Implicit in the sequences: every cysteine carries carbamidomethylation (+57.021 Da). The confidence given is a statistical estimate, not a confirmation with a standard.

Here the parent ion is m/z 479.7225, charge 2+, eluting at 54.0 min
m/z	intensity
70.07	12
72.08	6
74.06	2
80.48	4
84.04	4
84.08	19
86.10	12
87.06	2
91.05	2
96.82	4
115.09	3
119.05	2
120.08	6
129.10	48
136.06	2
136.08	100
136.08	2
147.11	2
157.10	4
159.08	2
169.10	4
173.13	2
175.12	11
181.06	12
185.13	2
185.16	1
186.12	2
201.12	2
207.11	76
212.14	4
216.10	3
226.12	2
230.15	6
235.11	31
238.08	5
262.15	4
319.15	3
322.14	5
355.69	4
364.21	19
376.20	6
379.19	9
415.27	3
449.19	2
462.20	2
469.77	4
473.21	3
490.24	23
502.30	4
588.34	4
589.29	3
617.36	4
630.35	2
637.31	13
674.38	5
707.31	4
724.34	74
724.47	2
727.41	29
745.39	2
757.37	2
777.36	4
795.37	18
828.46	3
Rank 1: YASFNNSR
Estimated confidence: 99%
Elemental formula: C41H59N13O14
Theoretical neutral mass: 957.4304 Da
Mass error: +0.0 ppm
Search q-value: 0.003
Observed mass: 957.430 Da
Termini: one end was not made by the enzyme
Matched peaks: Imm-N = 87.06 | Imm-F = 120.08 | Imm-Y = 136.08 | int. AS = 159.08 | y1 = 175.12 | a2 = 207.11 | b2 = 235.11 | y2 = 262.15 | y5 2+ = 319.15 | b3 = 322.14 | y3 = 376.20 | y4-NH3 = 473.21 | y4 = 490.24 | y5 = 637.31 | y6-NH3 = 707.31 | y6 = 724.34 | y7-H2O = 777.36 | y7 = 795.37

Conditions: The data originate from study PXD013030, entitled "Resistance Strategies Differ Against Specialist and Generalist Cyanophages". The sample: organism: Synechococcus; treatment: cyanophage infection. The protease used was trypsin. Measured on Q Exactive (HCD).